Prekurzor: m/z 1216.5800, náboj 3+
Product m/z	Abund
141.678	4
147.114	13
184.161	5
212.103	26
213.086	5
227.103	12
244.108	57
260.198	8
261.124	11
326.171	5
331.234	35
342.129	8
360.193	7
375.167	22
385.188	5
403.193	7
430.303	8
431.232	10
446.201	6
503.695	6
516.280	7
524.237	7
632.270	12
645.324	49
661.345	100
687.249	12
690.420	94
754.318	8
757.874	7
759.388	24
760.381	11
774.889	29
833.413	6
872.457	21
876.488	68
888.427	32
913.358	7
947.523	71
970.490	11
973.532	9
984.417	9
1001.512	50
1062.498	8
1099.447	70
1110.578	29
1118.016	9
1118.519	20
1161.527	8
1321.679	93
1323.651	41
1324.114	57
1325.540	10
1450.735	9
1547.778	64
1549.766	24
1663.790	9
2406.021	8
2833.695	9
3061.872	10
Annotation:
147.114	y1
212.103	internal-PN
213.086	internal-PD
227.103	internal-EP
244.108	b2
260.198	y2
261.124	internal-PY
326.171	internal-PLD
331.234	y3
342.129	internal-PDE
360.193	internal-PYV
375.167	internal-PNY
430.303	y4
431.232	internal-PYVA
446.201	internal-PNYA
516.280	internal-PASFL
632.270	internal-PNYAGE
645.324	internal-PASFLE
661.345	y12 2+
687.249	internal-PDETED
690.420	y6
759.388	b7
876.488	y8
947.523	y9
1001.512	b9
1110.578	y10
1321.679	y12
1450.735	y13
1547.778	y14
Top candidate: GWIPASFLEPLDSPDETEDPEPNYAGEPYVAIK via the M+1 peak
Chance of being right: 90%
Chemical formula: C167H240N36O56 | Calculated mass: 3645.7039 Da | Backbone bonds with an ion: 14 of 32 | Residues the ladder does not order: G1-W2, I3-F7, L8-E9, P10-D19, P22-N23, G26-E27, P28-Y29

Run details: Biological source: Homo sapiens. Digest: trypsin. Fragmentation = HCD.